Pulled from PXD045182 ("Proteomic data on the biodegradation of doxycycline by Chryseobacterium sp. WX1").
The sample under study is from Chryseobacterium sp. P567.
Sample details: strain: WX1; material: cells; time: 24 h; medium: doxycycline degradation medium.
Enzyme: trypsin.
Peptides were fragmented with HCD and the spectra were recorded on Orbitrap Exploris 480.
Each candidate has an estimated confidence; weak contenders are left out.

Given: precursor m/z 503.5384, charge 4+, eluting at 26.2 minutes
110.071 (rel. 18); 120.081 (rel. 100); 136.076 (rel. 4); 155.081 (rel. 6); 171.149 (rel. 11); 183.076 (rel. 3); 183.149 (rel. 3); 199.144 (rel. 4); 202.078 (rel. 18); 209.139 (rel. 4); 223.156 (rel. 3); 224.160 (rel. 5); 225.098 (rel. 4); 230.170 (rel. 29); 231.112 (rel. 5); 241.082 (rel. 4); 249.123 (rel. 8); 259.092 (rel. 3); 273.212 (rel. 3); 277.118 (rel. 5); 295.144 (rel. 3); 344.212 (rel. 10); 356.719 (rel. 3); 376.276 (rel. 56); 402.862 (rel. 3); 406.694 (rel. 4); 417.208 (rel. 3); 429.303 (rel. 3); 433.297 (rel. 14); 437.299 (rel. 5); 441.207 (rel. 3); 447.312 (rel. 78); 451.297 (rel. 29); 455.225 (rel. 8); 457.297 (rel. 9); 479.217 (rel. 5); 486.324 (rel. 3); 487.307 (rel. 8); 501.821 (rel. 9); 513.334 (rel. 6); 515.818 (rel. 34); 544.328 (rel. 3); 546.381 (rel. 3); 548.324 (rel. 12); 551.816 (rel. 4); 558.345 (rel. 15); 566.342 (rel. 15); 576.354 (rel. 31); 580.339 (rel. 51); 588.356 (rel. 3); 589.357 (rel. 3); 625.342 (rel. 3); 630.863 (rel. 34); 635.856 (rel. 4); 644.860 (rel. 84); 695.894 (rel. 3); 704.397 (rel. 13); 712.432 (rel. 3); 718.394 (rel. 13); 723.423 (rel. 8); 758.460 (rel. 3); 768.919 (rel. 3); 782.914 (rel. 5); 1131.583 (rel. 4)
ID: (+229.16)-NLSK(+229.16)EEEFEAK(+229.16), probability 99%
Precursor error: +0.1 ppm
Matched intensity: 70%
Bonds covered: 10 of 10
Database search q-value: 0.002
Stretches of unproven order: none
Annotation: y1 +K(+229.16) = 376.276, y2 +A = 447.312, y2(2+) = 224.160, y3 +E = 576.354, y4 +F = 723.423, b1 +(+229.16)-N = 344.212, b2 +L = 457.297, b3 +S = 544.328, b4(2+) +K(+229.16) = 451.297, b5(2+) +E = 515.818, b6(2+) +E = 580.339, b7(2+) +E = 644.860, b8(2+) +F = 718.394, b9(2+) +E = 782.914, y3-H2O = 558.345, y9-H2O(2+) = 768.919, b7-H2O(2+) = 635.856, a2 = 429.303, int. EE-H2O = 241.082, int. EF-CO = 249.123, int. EE = 259.092, int. EF = 277.118, int. K(+229.16)E = 487.307, Imm-F = 120.081, cleaved tag = 230.170